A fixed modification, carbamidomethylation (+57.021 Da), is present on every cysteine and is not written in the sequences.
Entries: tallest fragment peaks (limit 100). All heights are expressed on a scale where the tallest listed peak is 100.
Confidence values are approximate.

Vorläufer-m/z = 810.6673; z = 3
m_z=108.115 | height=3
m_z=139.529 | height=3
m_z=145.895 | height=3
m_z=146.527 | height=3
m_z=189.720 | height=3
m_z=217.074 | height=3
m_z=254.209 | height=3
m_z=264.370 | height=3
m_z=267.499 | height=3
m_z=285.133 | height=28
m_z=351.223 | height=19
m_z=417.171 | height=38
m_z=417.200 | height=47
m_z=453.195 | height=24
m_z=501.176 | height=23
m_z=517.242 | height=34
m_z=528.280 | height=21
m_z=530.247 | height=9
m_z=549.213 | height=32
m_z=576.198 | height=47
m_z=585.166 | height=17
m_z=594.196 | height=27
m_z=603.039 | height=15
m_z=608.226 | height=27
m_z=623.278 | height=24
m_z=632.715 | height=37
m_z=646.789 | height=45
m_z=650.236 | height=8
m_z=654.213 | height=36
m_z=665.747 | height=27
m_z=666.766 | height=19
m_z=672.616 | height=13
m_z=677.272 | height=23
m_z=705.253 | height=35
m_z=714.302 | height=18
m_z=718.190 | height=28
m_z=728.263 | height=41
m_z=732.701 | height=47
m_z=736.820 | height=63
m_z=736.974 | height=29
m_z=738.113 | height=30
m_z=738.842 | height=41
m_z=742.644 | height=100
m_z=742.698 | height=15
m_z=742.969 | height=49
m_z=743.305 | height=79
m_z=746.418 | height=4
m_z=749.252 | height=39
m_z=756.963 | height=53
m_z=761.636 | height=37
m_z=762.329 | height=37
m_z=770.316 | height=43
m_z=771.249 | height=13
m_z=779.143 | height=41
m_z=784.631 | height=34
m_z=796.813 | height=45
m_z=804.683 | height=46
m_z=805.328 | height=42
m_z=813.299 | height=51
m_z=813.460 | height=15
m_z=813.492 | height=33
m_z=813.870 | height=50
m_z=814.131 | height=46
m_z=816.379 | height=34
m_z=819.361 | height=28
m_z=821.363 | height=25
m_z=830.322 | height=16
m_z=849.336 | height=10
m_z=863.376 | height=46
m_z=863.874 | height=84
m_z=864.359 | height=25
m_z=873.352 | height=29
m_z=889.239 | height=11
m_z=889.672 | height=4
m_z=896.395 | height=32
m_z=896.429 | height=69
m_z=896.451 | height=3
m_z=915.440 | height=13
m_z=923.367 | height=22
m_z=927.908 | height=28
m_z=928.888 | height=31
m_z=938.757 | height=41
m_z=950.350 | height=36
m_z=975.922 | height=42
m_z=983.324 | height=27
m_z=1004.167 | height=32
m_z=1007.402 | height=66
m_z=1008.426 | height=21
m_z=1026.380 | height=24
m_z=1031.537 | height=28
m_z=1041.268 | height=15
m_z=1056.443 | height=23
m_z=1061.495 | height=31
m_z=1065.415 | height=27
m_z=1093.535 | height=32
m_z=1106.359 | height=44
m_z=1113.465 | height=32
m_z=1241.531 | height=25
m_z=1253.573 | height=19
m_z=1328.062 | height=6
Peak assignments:
417.171	b4
517.242	y9²⁺
646.789	y11²⁺
677.272	a6
705.253	b6
770.316	y13²⁺
863.376	y15²⁺
863.874	y15²⁺ iso1
873.352	b8-H2O
896.429	y8
1007.402	y17²⁺
1113.465	y19²⁺
Top candidate: FGPDCQSVCSCVHGVCNHGPR
Probability correct: 90%
PTMs: only the fixed ones
Intensity explained: 18%
Bonds covered: 7 of 20
Protein: Stabilin-1 (STAB1, Q9NY15)
Position in protein: 156-176
Species: Homo sapiens
Neutral mass: 2428.980 Da
Stretches of unproven order: F1-G2, P3-D4, C5-Q6, S7-V8, C9-S10, C11-V12, G14-R21

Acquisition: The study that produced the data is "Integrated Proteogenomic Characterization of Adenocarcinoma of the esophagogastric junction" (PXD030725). Species: Homo sapiens. The sample: material: esophagogastric junction tissue. Digestion enzyme: trypsin. Acquired on autoflex.